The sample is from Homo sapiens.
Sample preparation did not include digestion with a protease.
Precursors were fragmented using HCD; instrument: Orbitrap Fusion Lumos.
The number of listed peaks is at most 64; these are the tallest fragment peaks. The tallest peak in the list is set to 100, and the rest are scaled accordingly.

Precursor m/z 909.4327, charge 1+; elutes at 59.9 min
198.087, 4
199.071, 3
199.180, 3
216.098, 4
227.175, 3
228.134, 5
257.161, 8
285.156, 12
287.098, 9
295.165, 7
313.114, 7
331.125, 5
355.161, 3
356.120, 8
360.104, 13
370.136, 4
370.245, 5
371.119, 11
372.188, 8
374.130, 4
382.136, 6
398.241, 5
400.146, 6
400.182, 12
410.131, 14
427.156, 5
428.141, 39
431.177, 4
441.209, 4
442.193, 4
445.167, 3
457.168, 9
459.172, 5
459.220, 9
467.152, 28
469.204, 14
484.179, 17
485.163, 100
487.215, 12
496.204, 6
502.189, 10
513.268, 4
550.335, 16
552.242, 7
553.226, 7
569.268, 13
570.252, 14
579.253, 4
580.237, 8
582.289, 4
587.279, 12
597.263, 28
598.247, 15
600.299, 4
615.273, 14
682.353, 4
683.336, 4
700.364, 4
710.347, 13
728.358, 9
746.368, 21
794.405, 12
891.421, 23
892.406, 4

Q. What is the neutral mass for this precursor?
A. In daltons, 908.425, from (m/z − 1.00728) × 1.

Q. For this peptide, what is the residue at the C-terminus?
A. Tyrosine [Y].

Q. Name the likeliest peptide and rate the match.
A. QSDGGGLLY
Confidence: firm, 99%
Not ruled out: none in contention

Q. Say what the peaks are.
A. 199.18 int. LL-CO, 216.10 b2, 227.18 int. LL, 228.13 int. GGL, 285.16 int. GGGL, 287.10 int. DGGG, 295.17 y2, 331.13 b3, 370.14 b4-H2O, 371.12 b4-NH3, 427.16 b5-H2O, 428.14 b5-NH3, 445.17 b5, 484.18 b6-H2O, 485.16 b6-NH3, 502.19 b6, 587.28 a7, 597.26 b7-H2O, 598.25 b7-NH3, 615.27 b7, 700.36 a8, 710.35 b8-H2O, 728.36 b8, 891.42 parent-H2O, 892.41 parent-NH3